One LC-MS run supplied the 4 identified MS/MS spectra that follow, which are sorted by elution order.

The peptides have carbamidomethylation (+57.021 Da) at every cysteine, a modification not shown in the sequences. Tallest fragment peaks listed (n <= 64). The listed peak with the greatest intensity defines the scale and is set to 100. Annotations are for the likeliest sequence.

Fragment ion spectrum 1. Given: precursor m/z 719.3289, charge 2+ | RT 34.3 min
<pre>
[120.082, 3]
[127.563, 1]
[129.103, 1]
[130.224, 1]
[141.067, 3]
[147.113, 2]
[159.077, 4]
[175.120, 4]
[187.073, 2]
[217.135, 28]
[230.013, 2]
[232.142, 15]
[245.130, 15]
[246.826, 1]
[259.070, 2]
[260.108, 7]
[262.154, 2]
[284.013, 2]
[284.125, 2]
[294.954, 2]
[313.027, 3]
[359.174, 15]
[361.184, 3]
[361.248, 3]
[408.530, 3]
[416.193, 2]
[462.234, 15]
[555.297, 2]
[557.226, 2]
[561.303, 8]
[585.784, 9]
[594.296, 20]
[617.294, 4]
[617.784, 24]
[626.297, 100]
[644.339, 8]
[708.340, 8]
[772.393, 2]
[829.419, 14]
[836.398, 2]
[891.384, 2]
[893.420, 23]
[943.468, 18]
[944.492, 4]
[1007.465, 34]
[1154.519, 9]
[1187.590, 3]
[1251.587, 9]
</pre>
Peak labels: 175.12 = y1, 232.14 = y2, 361.18 = y3, 462.23 = y4, 561.30 = y5, 708.34 = y6, 836.40 = y7, 893.42 = y8, 1007.47 = y9, 1251.59 = y11, 626.30 = y11++, 187.07 = b2, 284.13 = b3, 644.34 = y6-CH4SO, 829.42 = y8-CH4SO, 943.47 = y9-CH4SO, 1187.59 = y11-CH4SO, 594.30 = y11-CH4SO++, 617.29 = y11-H2O++, 617.78 = y11-NH3++, 159.08 = a2, 217.14 = internal PF-CO, 245.13 = internal PF, 359.17 = internal PFN, 416.19 = internal PFNG, 120.08 = imm(F)
Possible identities: {"GEPFNGQM(ox)VTEGR": "99%"}

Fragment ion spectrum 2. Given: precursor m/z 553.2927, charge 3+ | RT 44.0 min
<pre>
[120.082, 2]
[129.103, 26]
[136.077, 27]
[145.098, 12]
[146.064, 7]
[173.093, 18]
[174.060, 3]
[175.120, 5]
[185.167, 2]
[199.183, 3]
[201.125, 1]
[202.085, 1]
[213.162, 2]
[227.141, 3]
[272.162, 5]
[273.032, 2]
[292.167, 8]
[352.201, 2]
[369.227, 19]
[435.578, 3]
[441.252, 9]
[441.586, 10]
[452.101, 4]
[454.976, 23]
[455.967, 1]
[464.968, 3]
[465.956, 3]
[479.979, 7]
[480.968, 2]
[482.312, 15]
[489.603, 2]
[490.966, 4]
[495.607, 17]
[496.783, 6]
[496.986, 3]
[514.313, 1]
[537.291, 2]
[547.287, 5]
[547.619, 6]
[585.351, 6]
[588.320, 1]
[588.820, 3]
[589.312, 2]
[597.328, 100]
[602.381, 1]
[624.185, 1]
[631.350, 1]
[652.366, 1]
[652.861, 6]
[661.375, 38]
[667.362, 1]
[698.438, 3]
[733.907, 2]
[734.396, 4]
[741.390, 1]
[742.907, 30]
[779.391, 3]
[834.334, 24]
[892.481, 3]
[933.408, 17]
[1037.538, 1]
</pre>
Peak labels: 175.12 = y1, 602.38 = y5, 496.78 = y8++, 597.33 = y10++, 661.38 = y11++, 441.25 = y11+++, 742.91 = y12++, 495.61 = y12+++, 174.06 = b1, 514.31 = y4-NH3, 585.35 = y5-NH3, 698.44 = y6-NH3, 588.32 = y10-H2O++, 588.82 = y10-NH3++, 652.37 = y11-H2O++, 652.86 = y11-NH3++, 733.91 = y12-H2O++, 734.40 = y12-NH3++, 146.06 = a1, 547.29 = parent-H2O+++, 547.62 = parent-NH3+++, 202.09 = internal SN, 292.17 = internal YK, 136.08 = imm(Y), 441.59 = y11+++ isotope
Possible identities: {"(ac)-MYKSNNYLALRSR": "99%"}

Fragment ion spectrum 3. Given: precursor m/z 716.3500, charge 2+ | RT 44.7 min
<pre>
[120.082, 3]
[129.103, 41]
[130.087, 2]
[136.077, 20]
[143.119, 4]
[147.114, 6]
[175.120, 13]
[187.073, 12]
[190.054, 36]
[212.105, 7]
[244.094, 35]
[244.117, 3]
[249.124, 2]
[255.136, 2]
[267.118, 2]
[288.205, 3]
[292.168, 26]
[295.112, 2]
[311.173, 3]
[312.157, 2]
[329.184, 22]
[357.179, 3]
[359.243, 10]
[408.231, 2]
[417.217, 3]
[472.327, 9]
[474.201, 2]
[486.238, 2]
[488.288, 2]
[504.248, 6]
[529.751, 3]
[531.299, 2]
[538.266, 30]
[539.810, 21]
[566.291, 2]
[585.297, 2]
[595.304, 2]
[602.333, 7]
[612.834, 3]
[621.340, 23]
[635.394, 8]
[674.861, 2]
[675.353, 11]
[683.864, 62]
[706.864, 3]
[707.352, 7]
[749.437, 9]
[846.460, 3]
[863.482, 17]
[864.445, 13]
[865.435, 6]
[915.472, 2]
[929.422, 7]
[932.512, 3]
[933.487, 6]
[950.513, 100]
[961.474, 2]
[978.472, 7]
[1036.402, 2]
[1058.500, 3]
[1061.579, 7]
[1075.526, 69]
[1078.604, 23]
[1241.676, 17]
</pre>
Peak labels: 175.12 = y1, 288.21 = y2, 359.24 = y3, 472.33 = y4, 635.39 = y5, 749.44 = y6, 863.48 = y7, 950.51 = y8, 1078.60 = y9, 539.81 = y9++, 1241.68 = y10, 621.34 = y10++, 846.46 = y7-NH3, 933.49 = y8-NH3, 1061.58 = y9-NH3, 531.30 = y9-NH3++, 707.35 = parent-H2O++, 136.08 = imm(Y)
Possible identities: {"(carb)-M(ox)YKSNNYLALR": "90%"}

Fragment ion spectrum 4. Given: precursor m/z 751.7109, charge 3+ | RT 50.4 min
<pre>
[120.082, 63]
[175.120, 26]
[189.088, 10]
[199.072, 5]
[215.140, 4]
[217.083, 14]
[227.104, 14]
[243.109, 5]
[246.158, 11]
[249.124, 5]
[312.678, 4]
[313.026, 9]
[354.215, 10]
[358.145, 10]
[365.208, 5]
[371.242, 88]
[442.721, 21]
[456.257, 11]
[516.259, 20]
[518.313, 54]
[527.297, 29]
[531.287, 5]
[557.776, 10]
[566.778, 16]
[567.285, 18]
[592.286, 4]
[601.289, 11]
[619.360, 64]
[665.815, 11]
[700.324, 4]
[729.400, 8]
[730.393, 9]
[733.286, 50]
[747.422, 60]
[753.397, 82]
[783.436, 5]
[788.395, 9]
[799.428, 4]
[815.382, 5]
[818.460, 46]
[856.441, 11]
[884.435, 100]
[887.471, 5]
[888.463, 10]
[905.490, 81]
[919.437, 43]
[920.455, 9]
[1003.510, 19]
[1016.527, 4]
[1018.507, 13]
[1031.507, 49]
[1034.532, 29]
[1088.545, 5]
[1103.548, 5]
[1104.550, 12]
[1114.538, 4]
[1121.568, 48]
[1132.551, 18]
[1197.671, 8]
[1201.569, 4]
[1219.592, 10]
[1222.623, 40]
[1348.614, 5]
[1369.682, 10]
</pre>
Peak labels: 175.12 = y1, 371.24 = y3, 518.31 = y4, 619.36 = y5, 747.42 = y6, 818.46 = y7, 905.49 = y8, 1034.53 = y9, 1121.57 = y10, 1222.62 = y11, 1369.68 = y12, 815.38 = y14++, 456.26 = b4, 527.30 = b5, 312.68 = b6++, 753.40 = b7, 884.44 = b8, 442.72 = b8++, 1031.51 = b9, 516.26 = b9++, 1132.55 = b10, 566.78 = b10++, 1219.59 = b11, 1348.61 = b12, 354.22 = y3-NH3, 729.40 = y6-H2O, 730.39 = y6-NH3, 365.21 = y6-H2O++, 887.47 = y8-H2O, 888.46 = y8-NH3, 1016.53 = y9-H2O, 1103.55 = y10-H2O, 1104.55 = y10-NH3, 1114.54 = b10-H2O, 557.78 = b10-H2O++, 1201.57 = b11-H2O, 601.29 = b11-H2O++, 665.82 = b12-H2O++, 856.44 = a8, 1003.51 = a9, 189.09 = internal TS, 199.07 = internal SE-H2O, 217.08 = internal SE, 227.10 = internal PE, 249.12 = internal FT, 358.15 = internal PEM, 120.08 = imm(F), 567.29 = b10++ isotope
Possible identities: {"LRGEAPEMFTSESAQTFPVR": "99%"}

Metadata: organism=Homo sapiens. Fragmentation was carried out by HCD.